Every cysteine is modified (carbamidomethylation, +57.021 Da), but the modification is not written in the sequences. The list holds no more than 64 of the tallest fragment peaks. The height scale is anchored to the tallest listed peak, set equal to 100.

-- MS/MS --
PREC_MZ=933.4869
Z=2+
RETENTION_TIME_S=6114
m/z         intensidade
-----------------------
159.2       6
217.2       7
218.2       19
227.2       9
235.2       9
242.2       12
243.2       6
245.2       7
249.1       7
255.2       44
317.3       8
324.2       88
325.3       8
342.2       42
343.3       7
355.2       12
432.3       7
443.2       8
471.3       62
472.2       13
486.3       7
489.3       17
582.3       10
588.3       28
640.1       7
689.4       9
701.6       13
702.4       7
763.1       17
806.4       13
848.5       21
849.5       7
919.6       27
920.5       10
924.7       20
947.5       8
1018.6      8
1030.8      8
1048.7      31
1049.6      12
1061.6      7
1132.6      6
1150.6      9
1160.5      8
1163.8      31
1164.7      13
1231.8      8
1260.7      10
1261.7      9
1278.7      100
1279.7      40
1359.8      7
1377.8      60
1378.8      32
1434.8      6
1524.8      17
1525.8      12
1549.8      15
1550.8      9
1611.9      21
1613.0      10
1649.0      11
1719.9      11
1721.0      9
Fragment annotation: 218.2 -> y2, 317.3 -> y3, 432.3 -> y4, 701.6 -> y6, 848.5 -> y7, 919.6 -> y8, 1048.7 -> y9, 1163.8 -> y10, 582.3 -> y10++, 1278.7 -> y11, 640.1 -> y11++, 1377.8 -> y12, 689.4 -> y12++, 1524.8 -> y13, 763.1 -> y13++, 1611.9 -> y14, 806.4 -> y14++, 255.2 -> b2, 342.2 -> b3, 489.3 -> b4, 947.5 -> b8, 1018.6 -> b9, 1434.8 -> b12, 1549.8 -> b13, 1719.9 -> b15, 1359.8 -> y12-H2O, 324.2 -> b3-H2O, 471.3 -> b4-H2O, 227.2 -> a2, 588.3 -> y5 or b5, 1260.7 -> b11-H2O or y11-H2O, 924.7 -> parent-H2O++, 472.2 -> b4-H2O isotope, 702.4 -> y6 isotope, 849.5 -> y7 isotope, 920.5 -> y8 isotope, 1049.6 -> y9 isotope, 1164.7 -> y10 isotope, 1279.7 -> y11 isotope, 1378.8 -> y12 isotope, 1525.8 -> y13 isotope, 1550.8 -> b13 isotope, 1613.0 -> y14 isotope, 1721.0 -> b15 isotope
Suggested sequence: (fo)-LLSFVDDEAFIRDVAK
Confidence: 0.90
Competing matches: -
Chemical formula: C85H132N20O27
Explained intensity: 85%
Bonds covered: 13 of 15
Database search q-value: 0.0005
Organism: Homo sapiens
Precursor neutral mass: 1864.959 Da

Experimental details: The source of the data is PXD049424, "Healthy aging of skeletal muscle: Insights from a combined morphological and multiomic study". Organism(s): Homo sapiens. Sample details: material: skeletal muscle biopsy; clinical group: healthy (no neuromuscular disorder); extract: whole tissue protein lysate, tryptic digest. Digestion: trypsin. Mass spectrometer Orbitrap Fusion Lumos, fragmentation HCD. MS2 resolution: low (0.5 m/z tolerance).